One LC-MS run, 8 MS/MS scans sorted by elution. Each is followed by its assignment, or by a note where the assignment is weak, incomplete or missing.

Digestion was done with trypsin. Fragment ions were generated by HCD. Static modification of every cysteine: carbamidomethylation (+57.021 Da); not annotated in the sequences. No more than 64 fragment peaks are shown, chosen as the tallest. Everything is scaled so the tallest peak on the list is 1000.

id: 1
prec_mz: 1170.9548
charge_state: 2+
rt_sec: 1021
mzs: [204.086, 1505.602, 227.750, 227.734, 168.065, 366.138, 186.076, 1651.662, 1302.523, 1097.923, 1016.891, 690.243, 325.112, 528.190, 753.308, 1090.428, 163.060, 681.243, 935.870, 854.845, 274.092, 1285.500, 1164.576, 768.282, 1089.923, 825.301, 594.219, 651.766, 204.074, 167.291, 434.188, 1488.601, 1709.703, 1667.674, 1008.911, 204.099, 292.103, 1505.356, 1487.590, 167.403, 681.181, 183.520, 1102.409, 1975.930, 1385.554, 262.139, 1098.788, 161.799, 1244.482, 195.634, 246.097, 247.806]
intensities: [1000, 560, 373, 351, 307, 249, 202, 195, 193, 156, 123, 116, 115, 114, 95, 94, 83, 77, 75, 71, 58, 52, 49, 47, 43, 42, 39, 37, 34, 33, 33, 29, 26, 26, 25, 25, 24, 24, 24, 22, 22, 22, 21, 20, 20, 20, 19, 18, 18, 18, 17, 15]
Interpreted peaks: {"168.065": "ox HexNAc-2H2O", "186.076": "ox HexNAc-H2O", "204.086": "ox HexNAc", "262.139": "y2", "366.138": "ox HexHexNAc", "434.188": "y4", "528.190": "ox Hex2HexNAc", "594.219": "y5", "651.766": "Y0(2+)", "681.243": "y6", "753.308": "Y1(2+)", "768.282": "y7", "825.301": "y8", "854.845": "Y2(2+)", "935.870": "Y3(2+)", "1016.891": "Y4(2+)", "1097.923": "Y5(2+)", "1102.409": "y10", "1302.523": "Y0", "1505.602": "Y1", "1651.662": "Y1+Fuc"}
Rank 1: VTYNGSSCGDDK plus an N-glycan near 1038 Da; its composition is open (confidence 0.90)

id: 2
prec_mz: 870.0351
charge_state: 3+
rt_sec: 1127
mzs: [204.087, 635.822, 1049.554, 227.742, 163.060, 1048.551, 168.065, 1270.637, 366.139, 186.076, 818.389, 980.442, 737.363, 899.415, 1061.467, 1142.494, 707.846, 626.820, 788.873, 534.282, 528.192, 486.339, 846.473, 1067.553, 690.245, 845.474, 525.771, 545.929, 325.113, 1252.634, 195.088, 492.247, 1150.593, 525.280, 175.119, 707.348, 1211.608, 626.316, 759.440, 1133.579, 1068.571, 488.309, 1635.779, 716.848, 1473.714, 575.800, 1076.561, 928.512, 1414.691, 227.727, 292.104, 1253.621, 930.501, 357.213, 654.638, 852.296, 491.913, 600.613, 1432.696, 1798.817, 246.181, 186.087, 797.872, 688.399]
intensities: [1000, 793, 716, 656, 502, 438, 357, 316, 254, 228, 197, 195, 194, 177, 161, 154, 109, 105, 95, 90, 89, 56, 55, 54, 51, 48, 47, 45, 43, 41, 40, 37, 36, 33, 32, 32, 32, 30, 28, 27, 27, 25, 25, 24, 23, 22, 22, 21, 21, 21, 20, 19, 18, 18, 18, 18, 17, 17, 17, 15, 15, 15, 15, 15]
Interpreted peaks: {"168.065": "ox HexNAc-2H2O", "175.119": "y1", "186.076": "ox HexNAc-H2O", "186.087": "NA internal", "195.088": "b2", "204.087": "ox HexNAc", "292.104": "b3-17", "366.139": "ox HexHexNAc", "486.339": "y4", "491.913": "Y2(3+)", "528.192": "ox Hex2HexNAc", "534.282": "Y0(2+)", "545.929": "Y3(3+)", "635.822": "Y1(2+)", "688.399": "y6", "737.363": "Y2(2+)", "759.440": "y7", "818.389": "Y3(2+)", "899.415": "Y4(2+)", "930.501": "y9", "980.442": "Y5(2+)", "1067.553": "Y0", "1270.637": "Y1", "1473.714": "Y2", "1635.779": "Y3"}
Rank 1: HGNASDVVLR carrying about 1541 Da of N-glycan of unsettled composition (confidence 0.90)

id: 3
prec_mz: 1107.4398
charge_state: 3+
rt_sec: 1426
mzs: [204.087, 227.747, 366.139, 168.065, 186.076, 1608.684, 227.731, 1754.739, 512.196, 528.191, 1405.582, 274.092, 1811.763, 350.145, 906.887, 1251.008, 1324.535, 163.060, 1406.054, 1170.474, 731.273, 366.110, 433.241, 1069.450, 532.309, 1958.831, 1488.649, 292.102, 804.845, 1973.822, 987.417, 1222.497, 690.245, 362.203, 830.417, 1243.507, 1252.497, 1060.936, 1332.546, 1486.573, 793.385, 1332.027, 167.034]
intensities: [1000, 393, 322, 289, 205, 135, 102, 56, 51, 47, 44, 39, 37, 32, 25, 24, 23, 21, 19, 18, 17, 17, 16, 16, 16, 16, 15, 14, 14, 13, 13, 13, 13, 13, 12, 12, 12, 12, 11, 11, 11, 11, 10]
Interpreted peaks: {"168.065": "ox HexNAc-2H2O", "186.076": "ox HexNAc-H2O", "204.087": "ox HexNAc", "362.203": "y3", "366.139": "ox HexHexNAc", "433.241": "y4", "512.196": "ox HexHexNAcFuc", "528.191": "ox Hex2HexNAc", "532.309": "y5", "793.385": "y7", "804.845": "Y1(2+)", "987.417": "Y3(2+)", "1405.582": "Y0", "1608.684": "Y1", "1754.739": "Y1+Fuc", "1811.763": "Y2", "1973.822": "Y3"}
Rank 1: DYGNYTCVATNK, glycosylated (about 1915 Da of glycan, composition uncertain) (confidence 0.90)

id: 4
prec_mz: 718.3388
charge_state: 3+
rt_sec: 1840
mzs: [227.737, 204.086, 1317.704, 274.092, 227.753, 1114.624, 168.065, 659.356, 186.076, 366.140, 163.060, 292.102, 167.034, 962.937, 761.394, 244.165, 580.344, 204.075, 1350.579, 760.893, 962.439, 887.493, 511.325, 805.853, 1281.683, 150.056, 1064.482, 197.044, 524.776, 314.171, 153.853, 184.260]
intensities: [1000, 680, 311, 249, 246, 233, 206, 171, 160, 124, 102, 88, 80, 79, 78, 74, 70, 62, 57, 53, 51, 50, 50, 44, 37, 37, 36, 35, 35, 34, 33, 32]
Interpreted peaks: {"168.065": "ox HexNAc-2H2O", "186.076": "ox HexNAc-H2O", "204.086": "ox HexNAc", "244.165": "y2", "366.140": "ox HexHexNAc", "511.325": "y5", "659.356": "Y1(2+)", "760.893": "Y2(2+)", "761.394": "Y2(2+) M+1", "887.493": "y8", "1114.624": "Y0", "1317.704": "Y1"}
Rank 1: NLTFQGPLPK carrying about 1038 Da of N-glycan of unsettled composition (confidence 0.90)

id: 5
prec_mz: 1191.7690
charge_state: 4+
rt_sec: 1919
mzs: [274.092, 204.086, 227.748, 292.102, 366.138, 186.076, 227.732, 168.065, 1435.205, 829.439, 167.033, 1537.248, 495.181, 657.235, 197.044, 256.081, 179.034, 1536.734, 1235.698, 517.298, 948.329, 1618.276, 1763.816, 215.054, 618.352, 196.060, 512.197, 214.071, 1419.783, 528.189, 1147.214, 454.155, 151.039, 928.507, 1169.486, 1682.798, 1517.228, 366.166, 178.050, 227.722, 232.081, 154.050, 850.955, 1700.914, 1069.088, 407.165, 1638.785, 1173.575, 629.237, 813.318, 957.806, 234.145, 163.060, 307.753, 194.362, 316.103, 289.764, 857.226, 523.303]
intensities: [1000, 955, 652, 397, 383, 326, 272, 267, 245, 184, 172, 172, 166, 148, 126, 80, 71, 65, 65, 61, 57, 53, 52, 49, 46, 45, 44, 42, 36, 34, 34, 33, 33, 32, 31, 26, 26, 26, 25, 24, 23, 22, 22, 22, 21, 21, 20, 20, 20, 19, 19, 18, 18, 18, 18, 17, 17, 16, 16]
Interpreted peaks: none made
Rank 1: no peptide assigned

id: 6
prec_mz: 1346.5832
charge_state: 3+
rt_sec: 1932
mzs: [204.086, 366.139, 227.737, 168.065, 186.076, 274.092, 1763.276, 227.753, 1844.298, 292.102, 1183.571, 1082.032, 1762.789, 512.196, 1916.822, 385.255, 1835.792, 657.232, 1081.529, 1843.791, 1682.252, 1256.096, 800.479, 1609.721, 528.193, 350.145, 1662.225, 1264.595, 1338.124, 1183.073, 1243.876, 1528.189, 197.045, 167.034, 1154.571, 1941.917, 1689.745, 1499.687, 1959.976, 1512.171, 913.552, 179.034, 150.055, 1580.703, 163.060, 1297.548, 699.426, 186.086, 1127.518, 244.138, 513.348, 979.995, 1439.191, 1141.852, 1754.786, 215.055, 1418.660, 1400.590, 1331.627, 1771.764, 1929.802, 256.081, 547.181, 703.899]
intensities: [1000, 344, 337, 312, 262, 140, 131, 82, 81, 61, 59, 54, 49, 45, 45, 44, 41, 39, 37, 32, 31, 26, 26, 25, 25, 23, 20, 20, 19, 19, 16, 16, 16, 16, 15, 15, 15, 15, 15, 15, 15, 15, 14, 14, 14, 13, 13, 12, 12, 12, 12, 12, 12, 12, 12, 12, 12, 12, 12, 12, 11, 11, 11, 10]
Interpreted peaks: {"168.065": "ox HexNAc-2H2O", "186.076": "ox HexNAc-H2O", "204.086": "ox HexNAc", "366.139": "ox HexHexNAc", "385.255": "y3", "512.196": "ox HexHexNAcFuc", "513.348": "y4", "528.193": "ox Hex2HexNAc", "699.426": "y5", "800.479": "y6", "913.552": "y7", "979.995": "Y0(2+)", "1081.529": "Y1(2+)", "1082.032": "Y1(2+) M+1", "1154.571": "Y1+Fuc(2+)", "1183.073": "Y2(2+)", "1256.096": "Y2+Fuc(2+)"}
Rank 1: GEGNETNNMVITWKPLR carrying about 2077 Da of N-glycan of unsettled composition, taking the precursor as the M+2 isotope peak (confidence 0.90)

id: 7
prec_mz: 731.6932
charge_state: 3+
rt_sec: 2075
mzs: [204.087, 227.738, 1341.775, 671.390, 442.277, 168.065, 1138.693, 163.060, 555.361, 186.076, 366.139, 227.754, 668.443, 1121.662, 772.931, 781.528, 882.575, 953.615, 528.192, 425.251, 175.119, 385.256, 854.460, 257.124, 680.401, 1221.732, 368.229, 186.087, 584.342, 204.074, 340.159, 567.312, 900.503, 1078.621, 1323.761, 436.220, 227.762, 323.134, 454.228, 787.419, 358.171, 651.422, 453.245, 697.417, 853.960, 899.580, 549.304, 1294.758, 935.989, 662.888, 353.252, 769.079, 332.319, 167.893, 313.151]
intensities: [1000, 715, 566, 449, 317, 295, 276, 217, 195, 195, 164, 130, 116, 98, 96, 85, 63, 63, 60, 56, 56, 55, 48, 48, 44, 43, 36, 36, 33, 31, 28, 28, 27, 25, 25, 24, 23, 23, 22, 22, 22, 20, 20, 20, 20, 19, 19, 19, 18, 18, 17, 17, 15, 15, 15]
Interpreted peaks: {"168.065": "ox HexNAc-2H2O", "175.119": "y1", "186.076": "ox HexNAc-H2O", "186.087": "b2", "204.087": "ox HexNAc", "257.124": "b3", "340.159": "b4-18", "358.171": "b4", "366.139": "ox HexHexNAc", "368.229": "y3-17", "385.256": "y3", "425.251": "y4-17", "442.277": "y4", "453.245": "b5-18", "454.228": "b5-17", "528.192": "ox Hex2HexNAc", "555.361": "y5", "567.312": "b6-17", "584.342": "b6", "651.422": "y6-17", "668.443": "y6", "671.390": "Y1(2+)", "680.401": "b7-17", "697.417": "b7", "772.931": "Y2(2+)", "781.528": "y7", "853.960": "Y3(2+)", "882.575": "y8", "953.615": "y9", "1138.693": "Y0", "1341.775": "Y1"}
Rank 1: AN[+1054.3700]ATLLLGPLR (confidence 0.90)
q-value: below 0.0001; Order not shown by the fragments: A1-N2, P9-L10

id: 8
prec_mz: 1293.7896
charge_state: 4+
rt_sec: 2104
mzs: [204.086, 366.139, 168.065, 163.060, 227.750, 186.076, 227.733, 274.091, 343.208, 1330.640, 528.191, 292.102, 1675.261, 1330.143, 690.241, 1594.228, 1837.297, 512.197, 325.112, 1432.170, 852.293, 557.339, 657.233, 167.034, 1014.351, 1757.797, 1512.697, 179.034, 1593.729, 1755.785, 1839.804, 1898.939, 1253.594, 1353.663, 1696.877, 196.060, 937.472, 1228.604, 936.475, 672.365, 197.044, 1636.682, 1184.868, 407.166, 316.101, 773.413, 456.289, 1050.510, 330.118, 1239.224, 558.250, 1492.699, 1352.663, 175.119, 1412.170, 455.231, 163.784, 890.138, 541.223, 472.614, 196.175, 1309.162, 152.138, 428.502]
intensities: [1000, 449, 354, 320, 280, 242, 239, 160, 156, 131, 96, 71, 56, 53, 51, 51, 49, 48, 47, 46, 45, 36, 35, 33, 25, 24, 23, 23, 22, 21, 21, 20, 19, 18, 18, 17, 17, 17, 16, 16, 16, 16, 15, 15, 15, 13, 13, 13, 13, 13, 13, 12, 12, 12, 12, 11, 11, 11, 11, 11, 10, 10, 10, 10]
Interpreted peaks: {"168.065": "ox HexNAc-2H2O", "175.119": "y1", "186.076": "ox HexNAc-H2O", "204.086": "ox HexNAc", "274.091": "ox NeuAc-H2O", "292.102": "ox NeuAc", "343.208": "y3", "366.139": "ox HexHexNAc", "456.289": "y4", "512.197": "ox HexHexNAcFuc", "528.191": "ox Hex2HexNAc", "541.223": "b6-17", "557.339": "y5", "558.250": "b6", "657.233": "ox HexHexNAcNeuAc", "672.365": "y6", "773.413": "y7", "936.475": "y8", "937.472": "y8 M+1", "1050.510": "y9", "1228.604": "Y1(2+)", "1330.143": "Y2(2+)", "1330.640": "Y2(2+) M+1"}
Rank 1: ESGANVTGFQLVNYTDTIPAR with an N-glycan of composition HexNAc6Hex6Fuc1NeuAc2 (+2919.042 Da) (unlocalised) (confidence 0.90)